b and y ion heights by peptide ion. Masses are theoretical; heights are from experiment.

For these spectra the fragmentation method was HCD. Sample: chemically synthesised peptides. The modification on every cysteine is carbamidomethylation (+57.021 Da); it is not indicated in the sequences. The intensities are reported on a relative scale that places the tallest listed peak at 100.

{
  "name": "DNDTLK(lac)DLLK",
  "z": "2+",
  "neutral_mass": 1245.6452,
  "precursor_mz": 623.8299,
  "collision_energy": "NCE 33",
  "peak_list": [[688.424, 100, "y5"], [801.508, 77, "y6"], [1017.583, 52, "y8"], [902.556, 51, "y7"], [230.077, 46, "b2"], [488.308, 45, "y4"], [147.113, 40, "y1"], [260.197, 24, "y2"], [345.104, 21, "b3"], [373.281, 19, "y3"], [446.152, 13, "b4"], [401.258, 2, "y6++"], [559.236, 2, "b5"]]
}

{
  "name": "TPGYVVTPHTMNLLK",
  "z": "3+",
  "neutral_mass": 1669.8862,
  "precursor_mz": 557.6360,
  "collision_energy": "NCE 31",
  "peak_list": [[147.113, 100, "y1"], [953.524, 88, "y8"], [477.265, 66, "y8++"], [199.108, 59, "b2"], [428.739, 48, "y7++"], [518.261, 42, "b5"], [708.389, 27, "y12++"], [256.129, 25, "b3"], [260.197, 22, "y2"], [527.789, 20, "y9++"], [856.471, 20, "y7"], [187.144, 18, "y3++"], [1054.571, 17, "y9"], [617.329, 16, "b6"], [719.412, 15, "y6"], [476.748, 14, "b9++"], [244.166, 13, "y4++"], [1153.640, 13, "y10"], [649.814, 12, "b12++"], [487.324, 12, "y4"], [577.324, 10, "y10++"], [785.427, 9, "y14++"], [527.272, 9, "b10++"], [419.193, 7, "b4"], [736.900, 5, "y13++"], [1252.708, 5, "y11"], [762.898, 4, "b14++"], [373.281, 4, "y3"], [718.377, 3, "b7"], [592.792, 2, "b11++"]]
}

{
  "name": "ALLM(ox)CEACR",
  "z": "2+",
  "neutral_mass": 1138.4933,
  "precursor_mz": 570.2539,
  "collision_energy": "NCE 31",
  "peak_list": [[175.119, 100, "y1"], [185.128, 89, "b2"], [298.213, 29, "b3"], [955.379, 3, "y7"], [445.248, 3, "b4"]]
}

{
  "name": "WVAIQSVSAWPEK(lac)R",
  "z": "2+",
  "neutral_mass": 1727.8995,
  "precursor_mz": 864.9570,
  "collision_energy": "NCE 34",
  "peak_list": [[175.119, 100, "y1"], [1131.579, 79, "y9"], [1259.638, 77, "y10"], [945.479, 75, "y7"], [1554.795, 66, "b13"], [601.330, 65, "y4"], [286.155, 61, "b2"], [357.192, 57, "b3"], [1443.759, 55, "y12"], [787.410, 36, "y5"], [1372.722, 28, "y11"], [1044.547, 27, "y8"], [858.447, 25, "y6"], [375.235, 22, "y2"], [1225.636, 12, "b11"], [470.276, 4, "b4"]]
}

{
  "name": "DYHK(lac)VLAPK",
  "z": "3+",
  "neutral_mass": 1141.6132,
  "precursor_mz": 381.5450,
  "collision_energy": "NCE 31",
  "peak_list": [[244.166, 100, "y2"], [147.113, 47, "y1"], [428.287, 29, "y4"], [315.203, 28, "y3"], [432.769, 19, "y7++"], [715.341, 19, "b5"], [616.273, 16, "b4"], [416.156, 14, "b3"], [279.098, 10, "b2"], [828.425, 6, "b6"], [514.300, 5, "y8++"], [214.647, 4, "y4++"], [727.471, 3, "y6"], [527.355, 2, "y5"], [308.640, 2, "b4++"], [450.235, 1, "b7++"], [864.530, 1, "y7"], [498.761, 1, "b8++"], [414.716, 1, "b6++"], [122.586, 1, "y2++"], [899.462, 1, "b7"]]
}

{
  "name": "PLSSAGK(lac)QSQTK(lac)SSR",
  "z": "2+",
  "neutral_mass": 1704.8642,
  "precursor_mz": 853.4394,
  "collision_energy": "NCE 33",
  "peak_list": [[1250.634, 100, "y10"], [1495.735, 96, "y13"], [993.496, 75, "y8"], [865.437, 73, "y7"], [211.144, 46, "b2"], [1321.671, 40, "y11"], [1408.703, 37, "y12"], [298.176, 37, "b3"], [650.347, 25, "y5"], [349.183, 24, "y3"], [778.405, 24, "y6"], [1193.612, 20, "y9"], [549.299, 19, "y4"], [175.119, 15, "y1"], [1608.819, 9, "y14"], [385.208, 8, "b4"], [713.383, 7, "b7"], [262.151, 6, "y2"], [456.245, 5, "b5"], [513.267, 4, "b6"]]
}